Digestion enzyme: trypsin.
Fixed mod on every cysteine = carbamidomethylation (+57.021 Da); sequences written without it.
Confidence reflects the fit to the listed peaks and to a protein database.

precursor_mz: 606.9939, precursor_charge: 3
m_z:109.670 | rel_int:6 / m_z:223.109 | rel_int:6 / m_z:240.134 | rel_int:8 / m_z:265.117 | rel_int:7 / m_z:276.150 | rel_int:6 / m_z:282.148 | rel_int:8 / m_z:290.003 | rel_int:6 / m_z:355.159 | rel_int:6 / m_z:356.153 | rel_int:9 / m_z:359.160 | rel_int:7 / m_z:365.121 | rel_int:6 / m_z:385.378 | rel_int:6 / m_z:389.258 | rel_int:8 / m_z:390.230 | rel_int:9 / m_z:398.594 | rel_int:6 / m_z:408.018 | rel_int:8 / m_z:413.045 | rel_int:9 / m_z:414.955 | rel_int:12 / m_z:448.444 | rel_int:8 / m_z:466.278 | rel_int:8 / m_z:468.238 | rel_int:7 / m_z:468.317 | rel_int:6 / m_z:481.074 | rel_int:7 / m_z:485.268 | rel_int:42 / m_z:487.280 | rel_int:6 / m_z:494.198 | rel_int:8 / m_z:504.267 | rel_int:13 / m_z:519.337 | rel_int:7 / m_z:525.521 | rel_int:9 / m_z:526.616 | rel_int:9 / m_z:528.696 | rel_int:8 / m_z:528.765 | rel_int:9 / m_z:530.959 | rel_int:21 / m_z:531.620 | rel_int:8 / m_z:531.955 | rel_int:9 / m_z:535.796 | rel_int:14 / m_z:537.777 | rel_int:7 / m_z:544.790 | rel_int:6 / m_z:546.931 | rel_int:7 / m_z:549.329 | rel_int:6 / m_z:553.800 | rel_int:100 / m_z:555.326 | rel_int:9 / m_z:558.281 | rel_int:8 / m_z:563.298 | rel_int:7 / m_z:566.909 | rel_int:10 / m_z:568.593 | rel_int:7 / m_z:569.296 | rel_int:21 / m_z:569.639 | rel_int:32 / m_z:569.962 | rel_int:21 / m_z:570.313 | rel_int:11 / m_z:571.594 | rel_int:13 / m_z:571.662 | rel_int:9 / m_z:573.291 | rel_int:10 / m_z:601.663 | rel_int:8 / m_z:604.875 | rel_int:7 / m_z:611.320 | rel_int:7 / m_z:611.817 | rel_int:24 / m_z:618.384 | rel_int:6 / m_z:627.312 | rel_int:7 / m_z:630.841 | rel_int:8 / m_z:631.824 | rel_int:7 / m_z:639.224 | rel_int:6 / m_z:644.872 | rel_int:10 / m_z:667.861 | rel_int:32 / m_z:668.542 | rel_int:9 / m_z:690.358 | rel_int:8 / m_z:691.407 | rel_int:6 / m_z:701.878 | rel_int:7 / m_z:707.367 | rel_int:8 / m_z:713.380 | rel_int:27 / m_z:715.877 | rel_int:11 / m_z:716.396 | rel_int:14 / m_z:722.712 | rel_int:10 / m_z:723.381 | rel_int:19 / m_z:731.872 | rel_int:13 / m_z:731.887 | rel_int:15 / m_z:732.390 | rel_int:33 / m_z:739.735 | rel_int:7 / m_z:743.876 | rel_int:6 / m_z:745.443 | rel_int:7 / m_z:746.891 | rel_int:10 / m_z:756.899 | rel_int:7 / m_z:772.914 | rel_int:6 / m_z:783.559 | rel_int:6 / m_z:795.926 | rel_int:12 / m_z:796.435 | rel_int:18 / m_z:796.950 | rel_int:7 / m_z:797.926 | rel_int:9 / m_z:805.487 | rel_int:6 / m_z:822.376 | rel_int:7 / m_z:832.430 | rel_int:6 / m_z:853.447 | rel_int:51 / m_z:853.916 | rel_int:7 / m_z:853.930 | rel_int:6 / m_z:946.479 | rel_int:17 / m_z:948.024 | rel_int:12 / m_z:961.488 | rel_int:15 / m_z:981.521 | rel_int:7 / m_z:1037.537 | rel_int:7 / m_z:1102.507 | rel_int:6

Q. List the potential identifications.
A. IDKQIDFRLWDLEK (prob. 99%)

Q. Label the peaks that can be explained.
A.
ion	m/z
y2+	276.150
y4+	504.267
y5+	690.358
y8++	553.800
y9++	611.320
y10++	667.861
y11++	731.887
y12++	795.926
y12+++	530.959
y13++	853.447
b4+	485.268
b6+	713.380
b11++	715.877
y8-H2O++	544.790
y11-NH3++	723.381
b4-NH3+	468.238
b11-NH3++	707.367
y12++ iso1	796.435